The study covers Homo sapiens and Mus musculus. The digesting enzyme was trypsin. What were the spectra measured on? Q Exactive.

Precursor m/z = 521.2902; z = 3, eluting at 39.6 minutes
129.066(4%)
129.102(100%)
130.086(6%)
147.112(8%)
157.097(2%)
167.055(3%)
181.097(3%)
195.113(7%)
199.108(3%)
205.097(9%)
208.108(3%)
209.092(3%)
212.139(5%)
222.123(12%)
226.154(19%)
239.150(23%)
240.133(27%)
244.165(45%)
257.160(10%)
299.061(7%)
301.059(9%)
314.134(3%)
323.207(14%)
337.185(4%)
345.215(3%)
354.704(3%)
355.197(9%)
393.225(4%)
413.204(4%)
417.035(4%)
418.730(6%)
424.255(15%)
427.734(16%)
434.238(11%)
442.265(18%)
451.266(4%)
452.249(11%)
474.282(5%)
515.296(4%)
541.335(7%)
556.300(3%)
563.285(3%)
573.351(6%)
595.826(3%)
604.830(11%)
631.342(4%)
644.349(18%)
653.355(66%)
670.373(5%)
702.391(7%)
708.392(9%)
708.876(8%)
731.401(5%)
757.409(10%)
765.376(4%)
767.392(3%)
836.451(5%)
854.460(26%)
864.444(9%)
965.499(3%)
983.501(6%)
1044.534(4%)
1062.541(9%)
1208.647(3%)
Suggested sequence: KQPPKEPSEVPTPK 99%
Mods: none; Elemental formula: C70H116N18O22; Calculated monoisotopic mass: 1560.8512 Da; Residues whose order the peaks leave open: K1-Q2
Fragment assignments: 129.10 (y1-H2O); 130.09 (y1-NH3); 147.11 (y1); 181.10 (int. PT-H2O); 195.11 (int. PP); 199.11 (int. PT); 226.15 (y2-H2O); 239.15 (b2-H2O); 240.13 (b2-NH3); 244.17 (y2); 257.16 (b2); 314.13 (int. EPS); 323.21 (int. PPK); 337.19 (b3-NH3); 345.22 (y3); 354.70 (b6++); 355.20 (int. PKE); 413.20 (int. PSEV); 418.73 (y8-H2O++); 424.26 (y4-H2O); 427.73 (y8++); 434.24 (b4-NH3); 442.27 (y4); 451.27 (b4); 452.25 (int. PPKE); 541.34 (y5); 556.30 (y10++); 595.83 (y11-H2O++); 604.83 (y11++); 644.35 (y12-H2O++); 653.36 (y12++); 670.37 (y6); 708.88 (y13-NH3++); 757.41 (y7); 836.45 (y8-H2O); 854.46 (y8); 965.50 (y9-H2O); 983.50 (y9); 1208.65 (y11)